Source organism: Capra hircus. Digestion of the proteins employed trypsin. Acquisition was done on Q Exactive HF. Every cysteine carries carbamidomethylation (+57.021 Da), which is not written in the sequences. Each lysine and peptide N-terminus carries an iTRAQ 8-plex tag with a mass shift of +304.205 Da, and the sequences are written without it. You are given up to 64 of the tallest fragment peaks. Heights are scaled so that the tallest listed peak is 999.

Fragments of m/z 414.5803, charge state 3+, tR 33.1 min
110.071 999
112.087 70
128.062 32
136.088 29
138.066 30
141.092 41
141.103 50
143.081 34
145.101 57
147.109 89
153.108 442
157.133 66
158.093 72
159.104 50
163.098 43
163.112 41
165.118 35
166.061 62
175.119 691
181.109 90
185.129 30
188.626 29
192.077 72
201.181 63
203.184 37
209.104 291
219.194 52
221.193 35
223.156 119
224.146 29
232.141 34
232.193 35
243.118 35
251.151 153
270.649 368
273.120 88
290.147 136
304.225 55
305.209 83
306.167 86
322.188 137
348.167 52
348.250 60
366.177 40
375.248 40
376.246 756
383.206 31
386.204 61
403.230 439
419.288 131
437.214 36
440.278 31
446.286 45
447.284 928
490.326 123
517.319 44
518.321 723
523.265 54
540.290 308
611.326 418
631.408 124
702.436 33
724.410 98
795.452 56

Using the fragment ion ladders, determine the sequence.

The neutral mass of the precursor (m/z 414.5803, 3+) is 1240.719 Da.

The y ions, taken from the C-terminus, build up from water plus a proton (19.018):
y1 175.119: +156.101 = R
y2 290.147: +115.028 = D
y3 403.230: +113.083 = L/I
y4 540.290: +137.060 = H
y5 611.326: +71.036 = A
y6 724.410: +113.084 = L/I
y7 795.452: +71.042 = A
Spacing between the final y ion and MH+: 446.27 = a mass that would fit A + A, after taking off the terminal +304.21

Reading the b ions from the N-terminus, with a proton (1.007) as the start:
b1 376.246: +375.239 = A with the terminal +304.21
b2 447.284: +71.038 = A
b3 518.321: +71.037 = A
b4 631.408: +113.087 = L/I

AAALAHLDR is the matched peptide, and its calculated mass is 1240.719 Da. Note that the steps do not separate L from I.

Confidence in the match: 0.99
What each peak is:
  175.119 y1
  290.147 y2
  403.230 y3
  540.290 y4
  270.649 y4^2
  611.326 y5
  306.167 y5^2
  724.410 y6
  795.452 y7
  376.246 b1
  447.284 b2
  518.321 b3
  631.408 b4
  158.093 y1-17
  273.120 y2-17
  386.204 y3-17
  523.265 y4-17
  348.250 a1
  419.288 a2
  490.326 a3
  143.081 int AA
  157.133 int AL-28
  181.109 int AH-28
  185.129 int AL
  209.104 int AH
  223.156 int HL-28
  251.151 int HL
  322.188 int LAH
  366.177 int HLD
  437.214 int AHLD
  110.071 imm(H)
  112.087 imm(R-17)